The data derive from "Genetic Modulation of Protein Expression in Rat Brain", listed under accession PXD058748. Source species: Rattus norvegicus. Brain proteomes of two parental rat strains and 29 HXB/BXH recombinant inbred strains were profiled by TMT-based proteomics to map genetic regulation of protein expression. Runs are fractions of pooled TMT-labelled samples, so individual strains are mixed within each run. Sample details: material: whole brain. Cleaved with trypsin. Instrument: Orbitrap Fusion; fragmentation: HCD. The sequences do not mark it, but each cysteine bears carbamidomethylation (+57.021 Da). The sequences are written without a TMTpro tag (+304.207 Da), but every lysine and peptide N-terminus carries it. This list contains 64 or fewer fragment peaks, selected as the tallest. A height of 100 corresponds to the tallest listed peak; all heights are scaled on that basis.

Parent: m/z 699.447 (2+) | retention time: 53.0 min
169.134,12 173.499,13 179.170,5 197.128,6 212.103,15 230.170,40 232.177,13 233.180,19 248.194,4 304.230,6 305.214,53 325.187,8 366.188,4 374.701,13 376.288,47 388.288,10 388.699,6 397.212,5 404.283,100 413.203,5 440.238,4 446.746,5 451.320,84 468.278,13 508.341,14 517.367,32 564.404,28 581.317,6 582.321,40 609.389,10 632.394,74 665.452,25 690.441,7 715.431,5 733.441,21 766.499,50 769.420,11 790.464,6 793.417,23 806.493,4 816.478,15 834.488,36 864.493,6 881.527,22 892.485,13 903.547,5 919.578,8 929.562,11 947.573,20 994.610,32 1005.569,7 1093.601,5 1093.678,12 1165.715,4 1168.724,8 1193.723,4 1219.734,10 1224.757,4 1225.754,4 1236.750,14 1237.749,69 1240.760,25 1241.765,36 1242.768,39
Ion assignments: 451.320 [y1 +K]; 564.404 [y2 +L]; 665.452 [y3 +T]; 766.499 [y4 +T]; 881.527 [y5 +D]; 994.610 [y6 +L]; 404.283 [b1 +V]; 517.367 [b2 +L]; 632.394 [b3 +D]; 733.441 [b4 +T]; 834.488 [b5 +T]; 947.573 [b6 +L]; 864.493 [y5-NH3]; 715.431 [b4-H2O]; 816.478 [b5-H2O]; 929.562 [b6-H2O]; 376.288 [a1]; 806.493 [a5]; 919.578 [a6]; 690.441 [p-H2O^2+]; 305.214 [whole tag]
Best candidate: VLDTTLK
Confidence: 0.99
Alternatives: none
Backbone bonds with an ion: 6 of 6; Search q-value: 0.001; From protein: Vitamin D-binding protein (Gc, P04276); Position in protein: 364-370; Order not shown by the fragments: none
Further peaks fit a co-eluting peptide: YNPNVLPVQCTGK/3 at m/z 700.06, with 508.341 [y2]; 582.321 [b2]; 609.389 [y3]; 769.420 [y4]; 793.417 [b4]; 892.485 [b5]; 1005.569 [b6]; 1093.601 [y7]